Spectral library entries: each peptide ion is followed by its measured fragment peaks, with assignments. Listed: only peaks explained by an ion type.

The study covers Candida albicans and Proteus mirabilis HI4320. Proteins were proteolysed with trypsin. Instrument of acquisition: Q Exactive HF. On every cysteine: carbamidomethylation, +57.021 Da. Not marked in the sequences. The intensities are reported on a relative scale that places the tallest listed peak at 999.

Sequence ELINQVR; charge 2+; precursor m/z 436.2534
	mz: 158.09; relInt: 257; annotation: y1-NH3
	mz: 175.12; relInt: 999; annotation: y1
	mz: 215.14; relInt: 563; annotation: a2
	mz: 225.12; relInt: 66; annotation: b2-H2O
	mz: 243.13; relInt: 114; annotation: b2
	mz: 257.16; relInt: 160; annotation: y2-NH3
	mz: 274.19; relInt: 212; annotation: y2
	mz: 402.25; relInt: 162; annotation: y3
	mz: 499.26; relInt: 207; annotation: y4-NH3
	mz: 516.29; relInt: 736; annotation: y4
	mz: 629.37; relInt: 454; annotation: y5
Confidence in the match: firm, 99%

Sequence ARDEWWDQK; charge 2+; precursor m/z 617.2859
	mz: 129.10; relInt: 999; annotation: y1-H2O
	mz: 130.09; relInt: 433; annotation: y1-NH3
	mz: 147.11; relInt: 448; annotation: y1
	mz: 159.09; relInt: 495; annotation: immonium W
	mz: 211.12; relInt: 138; annotation: b2-NH3
	mz: 228.14; relInt: 81; annotation: b2
	mz: 244.09; relInt: 69; annotation: int(DQ)
	mz: 257.16; relInt: 273; annotation: y2-H2O
	mz: 258.14; relInt: 745; annotation: y2-NH3
	mz: 275.17; relInt: 103; annotation: y2
	mz: 326.15; relInt: 67; annotation: b3-NH3
	mz: 343.17; relInt: 167; annotation: b3
	mz: 390.20; relInt: 57; annotation: y3
	mz: 444.22; relInt: 122; annotation: a4
	mz: 455.19; relInt: 107; annotation: b4-NH3
	mz: 472.22; relInt: 347; annotation: b4
	mz: 658.30; relInt: 266; annotation: b5
	mz: 816.38; relInt: 286; annotation: a6
	mz: 844.37; relInt: 145; annotation: b6
	mz: 959.40; relInt: 638; annotation: b7
Confidence in the match: firm, 99%

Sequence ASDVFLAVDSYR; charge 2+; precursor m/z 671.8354
	mz: 120.08; relInt: 782; annotation: immonium F
	mz: 131.08; relInt: 98; annotation: a2
	mz: 136.08; relInt: 216; annotation: immonium Y
	mz: 141.07; relInt: 245; annotation: b2-H2O
	mz: 158.09; relInt: 103; annotation: y1-NH3
	mz: 159.08; relInt: 136; annotation: b2
	mz: 171.11; relInt: 81; annotation: int(AV)
	mz: 175.12; relInt: 427; annotation: y1
	mz: 185.13; relInt: 92; annotation: int(LA)
	mz: 187.11; relInt: 476; annotation: int(DV-CO)
	mz: 203.07; relInt: 86; annotation: int(SD)
	mz: 215.10; relInt: 206; annotation: int(DV)
	mz: 219.15; relInt: 112; annotation: int(VF-CO)
	mz: 223.11; relInt: 111; annotation: int(SY-CO)
	mz: 233.17; relInt: 208; annotation: int(FL-CO)
	mz: 247.14; relInt: 151; annotation: int(VF)
	mz: 251.10; relInt: 66; annotation: int(SY)
	mz: 256.09; relInt: 779; annotation: b3-H2O
	mz: 261.16; relInt: 201; annotation: int(FL)
	mz: 274.10; relInt: 908; annotation: b3
	mz: 284.12; relInt: 70; annotation: int(SDV-H2O)
	mz: 286.14; relInt: 49; annotation: int(AVD)
	mz: 302.13; relInt: 151; annotation: int(SDV)
	mz: 321.16; relInt: 131; annotation: y2-NH3
	mz: 332.20; relInt: 167; annotation: int(FLA)
	mz: 338.18; relInt: 97; annotation: y2
	mz: 345.18; relInt: 344; annotation: a4
	mz: 355.16; relInt: 65; annotation: b4-H2O
	mz: 362.17; relInt: 99; annotation: int(DVF)
	mz: 373.17; relInt: 184; annotation: b4
	mz: 408.19; relInt: 81; annotation: y3-NH3
	mz: 425.21; relInt: 954; annotation: y3
	mz: 492.24; relInt: 71; annotation: a5
	mz: 520.24; relInt: 63; annotation: b5
	mz: 523.22; relInt: 102; annotation: y4-NH3
	mz: 540.24; relInt: 261; annotation: y4
	mz: 622.29; relInt: 54; annotation: y5-NH3
	mz: 639.31; relInt: 400; annotation: y5
	mz: 710.35; relInt: 999; annotation: y6
	mz: 823.43; relInt: 752; annotation: y7
	mz: 970.50; relInt: 852; annotation: y8
	mz: 1069.56; relInt: 99; annotation: y9
Confidence in the match: firm, 99%

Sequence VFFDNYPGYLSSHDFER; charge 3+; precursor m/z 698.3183
	mz: 120.08; relInt: 999; annotation: immonium F
	mz: 127.09; relInt: 36; annotation: int(PG-CO)
	mz: 136.08; relInt: 388; annotation: immonium Y
	mz: 155.08; relInt: 123; annotation: int(PG)
	mz: 175.12; relInt: 137; annotation: y1
	mz: 202.08; relInt: 38; annotation: int(DN-CO)
	mz: 219.15; relInt: 284; annotation: a2
	mz: 230.08; relInt: 93; annotation: int(DN)
	mz: 235.11; relInt: 37; annotation: int(FD-CO)
	mz: 247.14; relInt: 131; annotation: b2
	mz: 263.10; relInt: 84; annotation: int(FD)
	mz: 318.14; relInt: 109; annotation: int(YPG)
	mz: 377.15; relInt: 112; annotation: int(FDN)
	mz: 451.23; relInt: 111; annotation: y3
	mz: 877.38; relInt: 126; annotation: y7
	mz: 990.46; relInt: 65; annotation: y8
	mz: 1210.55; relInt: 84; annotation: y10
	mz: 1307.59; relInt: 143; annotation: y11
Confidence in the match: firm, 99%

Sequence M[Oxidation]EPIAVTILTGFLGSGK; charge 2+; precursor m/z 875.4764
	mz: 120.08; relInt: 488; annotation: immonium F
	mz: 129.10; relInt: 134; annotation: y1-H2O
	mz: 147.11; relInt: 116; annotation: y1
	mz: 249.09; relInt: 475; annotation: a2
	mz: 259.07; relInt: 155; annotation: b2-H2O
	mz: 277.09; relInt: 441; annotation: b2
	mz: 282.18; relInt: 999; annotation: int(PIA)
	mz: 291.17; relInt: 184; annotation: y3
	mz: 310.14; relInt: 119; annotation: b3-CH4SO
	mz: 348.19; relInt: 450; annotation: y4
	mz: 374.13; relInt: 137; annotation: b3
	mz: 381.25; relInt: 332; annotation: int(PIAV)
	mz: 461.27; relInt: 353; annotation: y5
	mz: 558.26; relInt: 121; annotation: b5
	mz: 608.34; relInt: 108; annotation: y6
	mz: 665.36; relInt: 461; annotation: y7
	mz: 766.41; relInt: 369; annotation: y8
	mz: 879.49; relInt: 424; annotation: y9
	mz: 1093.62; relInt: 345; annotation: y11
	mz: 1192.70; relInt: 168; annotation: y12
	mz: 1263.71; relInt: 230; annotation: y13
Confidence in the match: firm, 99%

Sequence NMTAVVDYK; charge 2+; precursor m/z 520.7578
	mz: 129.10; relInt: 628; annotation: y1-H2O
	mz: 130.09; relInt: 315; annotation: y1-NH3
	mz: 136.08; relInt: 674; annotation: immonium Y
	mz: 147.11; relInt: 454; annotation: y1
	mz: 218.10; relInt: 417; annotation: a2
	mz: 229.06; relInt: 191; annotation: b2-NH3
	mz: 246.09; relInt: 199; annotation: b2
	mz: 254.15; relInt: 69; annotation: int(TAV-H2O)
	mz: 272.16; relInt: 255; annotation: int(TAV)
	mz: 292.16; relInt: 106; annotation: y2-H2O
	mz: 310.18; relInt: 999; annotation: y2
	mz: 314.17; relInt: 185; annotation: int(VVD)
	mz: 329.13; relInt: 99; annotation: b3-H2O
	mz: 407.19; relInt: 55; annotation: y3-H2O
	mz: 425.20; relInt: 374; annotation: y3
	mz: 524.27; relInt: 278; annotation: y4
	mz: 623.34; relInt: 171; annotation: y5
	mz: 694.38; relInt: 166; annotation: y6
	mz: 795.42; relInt: 212; annotation: y7
Confidence in the match: firm, 99%